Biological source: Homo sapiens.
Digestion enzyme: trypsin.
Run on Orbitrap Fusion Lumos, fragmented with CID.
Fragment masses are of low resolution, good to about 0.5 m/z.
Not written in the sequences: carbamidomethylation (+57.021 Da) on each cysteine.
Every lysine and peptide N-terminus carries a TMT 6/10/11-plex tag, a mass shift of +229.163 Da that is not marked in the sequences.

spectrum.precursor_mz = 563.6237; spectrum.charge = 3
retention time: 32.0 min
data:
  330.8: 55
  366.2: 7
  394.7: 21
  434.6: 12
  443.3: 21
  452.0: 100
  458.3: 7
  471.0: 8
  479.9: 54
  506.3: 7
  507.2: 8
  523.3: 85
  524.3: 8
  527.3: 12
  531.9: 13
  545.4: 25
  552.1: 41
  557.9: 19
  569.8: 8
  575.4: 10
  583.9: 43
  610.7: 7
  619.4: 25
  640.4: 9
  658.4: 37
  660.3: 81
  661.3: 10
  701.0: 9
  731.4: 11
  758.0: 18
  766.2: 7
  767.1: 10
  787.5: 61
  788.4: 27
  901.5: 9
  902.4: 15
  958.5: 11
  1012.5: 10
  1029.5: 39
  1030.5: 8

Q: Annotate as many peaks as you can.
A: y_4 at 523.3, y_5 +H at 660.3, y_5(2+) at 330.8, y_6 +A at 731.4, y_6(2+) at 366.2, y_7(2+) +G at 394.7, y_8 +N at 902.4, y_8(2+) at 452.0, b_2 +DL at 458.3, b_3 +S at 545.4, b_4 +L at 658.4, b_5 +E at 787.5, b_6 +N at 901.5, b_7 +G at 958.5, b_7(2+) at 479.9, b_8 +A at 1029.5, b_9(2+) +H at 583.9, b_10(2+) +A at 619.4, b_11(2+) +Y at 701.0, b_12(2+) +N at 758.0, y_9-18(2+) at 507.2, b_3-18 at 527.3, b_4-18 at 640.4, b_8-17 at 1012.5, parent-18(3+) at 557.9, y_4+i at 524.3, y_5+i at 661.3, b_8+i at 1030.5

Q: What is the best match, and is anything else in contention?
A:
  DLSLENGAHAYNR, 0.99